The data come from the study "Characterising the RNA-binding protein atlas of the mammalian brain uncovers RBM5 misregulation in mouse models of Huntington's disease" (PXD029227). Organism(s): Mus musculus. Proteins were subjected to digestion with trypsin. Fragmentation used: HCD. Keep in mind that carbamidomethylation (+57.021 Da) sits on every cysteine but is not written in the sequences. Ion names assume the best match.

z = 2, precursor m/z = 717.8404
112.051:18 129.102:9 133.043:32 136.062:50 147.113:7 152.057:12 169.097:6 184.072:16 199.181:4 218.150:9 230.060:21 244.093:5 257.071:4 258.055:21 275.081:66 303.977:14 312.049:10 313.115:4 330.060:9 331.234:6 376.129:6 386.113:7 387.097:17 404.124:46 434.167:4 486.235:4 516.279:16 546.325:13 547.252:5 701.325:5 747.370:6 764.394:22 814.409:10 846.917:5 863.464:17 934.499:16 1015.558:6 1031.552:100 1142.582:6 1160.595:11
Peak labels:
ion	m/z
y1 +K	147.113
y2 +A	218.150
y3 +L	331.234
y5 +SQ	546.325
y6 +W(diox)	764.394
y7 +V	863.464
y8 +A	934.499
y9 +P	1031.552
y9(2+)	516.279
y10 +E	1160.595
b2 +CN	275.081
b3 +E	404.124
y1-H2O	129.102
y6-NH3	747.370
y10-H2O	1142.582
b2-H2O	257.071
b2-NH3	258.055
b3-H2O	386.113
b3-NH3	387.097
a1	133.043
a3	376.129
int(PA)	169.097
int(NE)	244.093
int(W(diox)SQ)	434.167
int(PAVW(diox))	486.235
int(W(diox)SQL)	547.252
int(PAVW(diox)SQ)	701.325
Peptide call: CNEPAVW(diox)SQLAK, probability 90%
Modifications: dioxidation on W7
Formula: C61H95N17O21S
Calculated mass: 1433.6609 Da
Error: +3.7 ppm
Intensity explained: 72%
Cleavages seen: 9 of 11
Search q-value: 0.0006
Precursor neutral mass: 1433.666 Da
Order taken from the database: C1-N2, S8-Q9